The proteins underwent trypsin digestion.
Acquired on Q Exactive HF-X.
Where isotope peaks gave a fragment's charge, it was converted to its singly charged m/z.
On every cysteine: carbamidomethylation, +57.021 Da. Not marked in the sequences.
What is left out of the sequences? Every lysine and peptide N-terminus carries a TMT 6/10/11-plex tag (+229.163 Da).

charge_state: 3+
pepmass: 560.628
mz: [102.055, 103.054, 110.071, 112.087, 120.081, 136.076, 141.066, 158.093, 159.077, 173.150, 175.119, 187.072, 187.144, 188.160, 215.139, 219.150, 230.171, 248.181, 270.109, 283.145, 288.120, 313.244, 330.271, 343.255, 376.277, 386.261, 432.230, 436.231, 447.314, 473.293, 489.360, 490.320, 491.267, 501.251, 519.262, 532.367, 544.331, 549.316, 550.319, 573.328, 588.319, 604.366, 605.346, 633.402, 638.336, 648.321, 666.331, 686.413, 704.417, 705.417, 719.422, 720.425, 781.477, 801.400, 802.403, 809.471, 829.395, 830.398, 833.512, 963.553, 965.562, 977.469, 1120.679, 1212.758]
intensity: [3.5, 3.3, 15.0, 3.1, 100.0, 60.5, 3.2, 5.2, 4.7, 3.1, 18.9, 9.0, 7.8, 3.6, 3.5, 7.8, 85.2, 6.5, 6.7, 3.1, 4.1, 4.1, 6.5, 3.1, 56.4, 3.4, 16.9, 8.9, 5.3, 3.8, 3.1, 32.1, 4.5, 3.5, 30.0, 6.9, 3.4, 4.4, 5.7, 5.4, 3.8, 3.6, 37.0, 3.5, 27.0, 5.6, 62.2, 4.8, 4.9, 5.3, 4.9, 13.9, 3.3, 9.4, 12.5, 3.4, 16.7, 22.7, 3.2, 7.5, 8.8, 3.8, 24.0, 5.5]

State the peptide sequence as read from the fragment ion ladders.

From precursor m/z 560.628 and charge 3+, the neutral mass comes to 1678.862 Da.

y ions: C-terminus first, starting mass water plus a proton (19.018):
y1 376.277: +357.259 = K(+229.16)
y2 490.320: +114.043 = N
y3 605.346: +115.026 = D
y4 704.417: +99.071 = V
Final y -> MH+: 975.45 = a stretch of undetermined residues

Take a proton (1.007) as the start and read the b series from the N-terminus:
b2 432.230: +431.223 = a gap that may be A + M, or D + S, after taking off the terminal +229.16 (this step gives no order)
b3 519.262: +87.032 = S
b4 666.331: +147.069 = F
b5 829.395: +163.064 = Y

Between the cleavages of b 829.395 and y 704.417, by the precursor mass: 147.06 = F

Together the steps give (431.223 Da)SFYFVDNK, with each open stretch written as its mass.

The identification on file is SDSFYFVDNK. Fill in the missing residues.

- (tmt)-SD: calculated 431.222, observed 431.223
Total: 1678.861 Da calculated, 1678.862 Da from the precursor.

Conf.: 99%
Annotation: 376.277 is y1 +K, 490.320 is y2 +N, 605.346 is y3 +D, 704.417 is y4 +V, 432.230 is b2 +SD, 519.262 is b3 +S, 666.331 is b4 +F, 829.395 is b5 +Y, 473.293 is y2-NH3, 588.319 is y3-NH3, 501.251 is b3-H2O, 648.321 is b4-H2O, 491.267 is a3, 638.336 is a4, 801.400 is a5, 120.081 is F immonium, 136.076 is Y immonium, 230.171 is cleaved tag